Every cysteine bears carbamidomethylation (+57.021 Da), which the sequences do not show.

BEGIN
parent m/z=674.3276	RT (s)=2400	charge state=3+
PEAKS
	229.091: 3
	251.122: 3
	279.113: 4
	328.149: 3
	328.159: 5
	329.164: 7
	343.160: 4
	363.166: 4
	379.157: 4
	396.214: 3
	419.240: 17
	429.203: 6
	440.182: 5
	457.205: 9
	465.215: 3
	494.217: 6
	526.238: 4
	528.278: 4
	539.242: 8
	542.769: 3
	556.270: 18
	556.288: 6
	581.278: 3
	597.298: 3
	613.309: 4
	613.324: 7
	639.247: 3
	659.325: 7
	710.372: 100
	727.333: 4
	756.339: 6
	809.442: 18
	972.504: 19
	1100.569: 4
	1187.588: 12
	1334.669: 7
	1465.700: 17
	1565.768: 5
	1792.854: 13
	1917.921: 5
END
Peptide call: DINNVMFSQYVPGHPFR (99%)
Mods: none
Molecular formula: C92H133N25O25S
From protein: FkbM methyltransferase family protein (CCNA_01165, A0A0H3C7G3)
Location: 781-797
Order not fixed by the main ion series: D1-I2, P15-R17
What each peak is: y6 = 710.372, y8 = 972.504, b5 = 556.270, y7 = 809.442, y3 = 419.240, b13 = 1465.700, y15 = 1792.854, y10 = 1187.588, b4 = 457.205, b5-NH3 = 539.242, y11 = 1334.669, y5 = 613.324, y11-NH3++ = 659.325, y4 = 556.288, b4-NH3 = 440.182, internal-NNV = 328.159, y9 = 1100.569, internal-FSQ = 363.166, b3 = 343.160, a5 = 528.278, internal-VMFS = 465.215, internal-NN = 229.091

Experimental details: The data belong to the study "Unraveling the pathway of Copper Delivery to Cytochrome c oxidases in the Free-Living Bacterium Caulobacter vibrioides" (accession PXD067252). Derived from Caulobacter vibrioides NA1000. The sample: strain: NA1000; material: whole cells. Cleaved with trypsin. MS instrument: timsTOF Pro.